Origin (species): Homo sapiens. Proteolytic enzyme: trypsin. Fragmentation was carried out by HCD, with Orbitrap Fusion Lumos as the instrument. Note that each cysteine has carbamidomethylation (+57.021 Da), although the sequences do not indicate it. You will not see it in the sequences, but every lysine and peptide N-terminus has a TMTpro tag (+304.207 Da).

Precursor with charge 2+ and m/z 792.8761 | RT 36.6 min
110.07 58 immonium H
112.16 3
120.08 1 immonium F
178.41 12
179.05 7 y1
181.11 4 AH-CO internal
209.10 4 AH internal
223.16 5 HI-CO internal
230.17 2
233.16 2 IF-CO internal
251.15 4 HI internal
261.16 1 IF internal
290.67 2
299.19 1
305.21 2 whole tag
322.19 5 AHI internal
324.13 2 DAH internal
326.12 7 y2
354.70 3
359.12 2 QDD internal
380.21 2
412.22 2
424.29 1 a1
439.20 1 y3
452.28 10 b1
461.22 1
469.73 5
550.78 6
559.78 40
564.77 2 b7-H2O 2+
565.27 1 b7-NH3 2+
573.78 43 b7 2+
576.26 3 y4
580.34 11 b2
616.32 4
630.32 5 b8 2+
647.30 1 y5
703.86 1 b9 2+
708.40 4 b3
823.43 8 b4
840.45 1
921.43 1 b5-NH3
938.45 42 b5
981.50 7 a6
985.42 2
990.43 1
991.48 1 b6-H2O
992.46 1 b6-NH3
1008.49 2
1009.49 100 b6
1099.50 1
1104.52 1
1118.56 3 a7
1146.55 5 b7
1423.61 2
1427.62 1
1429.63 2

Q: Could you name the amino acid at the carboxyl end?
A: Cysteine (C)

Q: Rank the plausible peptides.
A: FQQDDAHIFC
Estimated confidence: confident

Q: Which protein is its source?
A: Threonine--tRNA ligase, mitochondrial (TARS2, Q9BW92), residues 454 to 463; number of other genes with the same peptide: 2.

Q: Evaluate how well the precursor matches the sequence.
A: From the calculated m/z, 792.8754, an error of +0.8 ppm follows.

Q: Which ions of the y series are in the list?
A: y1, y2, y3, y4 and y5.

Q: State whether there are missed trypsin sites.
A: No site was missed.